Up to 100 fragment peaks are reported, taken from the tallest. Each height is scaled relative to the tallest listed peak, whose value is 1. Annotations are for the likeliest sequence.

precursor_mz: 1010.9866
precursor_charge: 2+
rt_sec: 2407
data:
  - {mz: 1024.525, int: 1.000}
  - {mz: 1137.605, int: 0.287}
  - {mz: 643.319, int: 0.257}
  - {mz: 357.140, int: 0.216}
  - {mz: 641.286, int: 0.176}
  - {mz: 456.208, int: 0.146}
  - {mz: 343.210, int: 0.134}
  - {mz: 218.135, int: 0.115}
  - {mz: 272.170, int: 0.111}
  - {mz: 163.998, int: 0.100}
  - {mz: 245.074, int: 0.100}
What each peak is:
1024.525  y11
1137.605  y12
643.319  y7
357.140  b3
641.286  b6
456.208  b4
343.210  y3
272.170  y2
Best hit: (ac)-ANEVNANELPGNIGAGDAPR, strong
Chemical formula: C83H133N27O32
Calculated monoisotopic mass: 2019.9610 Da
Share of listed intensity explained: 88%
Order taken from the database: A1-E3, N5-A6, N7-E8, P10-I13, G14-D17, P19-R20

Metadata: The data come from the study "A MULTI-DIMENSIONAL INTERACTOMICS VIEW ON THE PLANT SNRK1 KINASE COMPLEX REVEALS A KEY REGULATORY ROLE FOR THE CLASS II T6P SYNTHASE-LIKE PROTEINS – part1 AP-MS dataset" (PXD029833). The biological material was derived from Arabidopsis thaliana. Enzyme: trypsin.